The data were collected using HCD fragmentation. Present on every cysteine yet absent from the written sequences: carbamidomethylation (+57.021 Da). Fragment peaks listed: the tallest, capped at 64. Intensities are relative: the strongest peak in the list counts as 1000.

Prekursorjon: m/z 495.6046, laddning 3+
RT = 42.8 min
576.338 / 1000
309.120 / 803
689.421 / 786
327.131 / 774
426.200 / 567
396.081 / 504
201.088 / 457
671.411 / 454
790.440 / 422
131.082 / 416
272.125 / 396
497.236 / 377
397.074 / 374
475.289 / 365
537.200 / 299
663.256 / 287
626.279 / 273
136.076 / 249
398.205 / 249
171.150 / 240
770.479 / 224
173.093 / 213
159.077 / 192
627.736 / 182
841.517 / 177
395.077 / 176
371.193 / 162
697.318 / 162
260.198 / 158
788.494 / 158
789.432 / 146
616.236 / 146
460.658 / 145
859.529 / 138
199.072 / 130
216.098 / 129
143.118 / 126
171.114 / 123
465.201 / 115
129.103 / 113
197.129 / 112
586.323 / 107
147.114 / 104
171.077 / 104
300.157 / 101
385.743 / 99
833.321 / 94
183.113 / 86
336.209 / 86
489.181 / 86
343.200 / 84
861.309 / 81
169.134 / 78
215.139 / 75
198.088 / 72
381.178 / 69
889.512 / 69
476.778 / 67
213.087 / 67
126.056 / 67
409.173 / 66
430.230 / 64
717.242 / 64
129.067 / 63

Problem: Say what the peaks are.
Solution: 147.114 [y1] | 260.198 [y2] | 475.289 [y4] | 576.338 [y5] | 689.421 [y6] | 788.494 [y7] | 859.529 [y8] | 199.072 [b2] | 327.131 [b3] | 426.200 [b4] | 497.236 [b5] | 626.279 [b6] | 697.318 [b7] | 129.103 [y1-H2O] | 671.411 [y6-H2O] | 336.209 [y6-H2O++] | 770.479 [y7-H2O] | 385.743 [y7-H2O++] | 841.517 [y8-H2O] | 309.120 [b3-H2O] | 409.173 [b4-NH3] | 171.077 [a2] | 398.205 [a4] | 143.118 [internal-VA-CO] | 171.114 [internal-VA] | 173.093 [internal-AE-CO] | 197.129 [internal-LT-H2O] | 198.088 [internal-SQ-H2O] | 201.088 [internal-AE] | 215.139 [internal-LT] | 216.098 [internal-SQ] | 272.125 [internal-AEA] | 300.157 [internal-VAE] | 371.193 [internal-VAEA] | 430.230 [internal-LTSQ]

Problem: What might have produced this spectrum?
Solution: [Gln->pyro-Glu]-QSQVAEAVLTSQLK - 99%

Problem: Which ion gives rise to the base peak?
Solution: The signal at m/z 576.338 corresponds to y5, namely the last 5 residues (TSQLK), charge 1+.

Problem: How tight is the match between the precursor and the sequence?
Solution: The calculated m/z equals 495.6034; accordingly, the error equals +2.5 ppm.

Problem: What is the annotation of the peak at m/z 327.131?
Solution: m/z 327.131: b3, the first 3 residues (QSQ), charge 1+.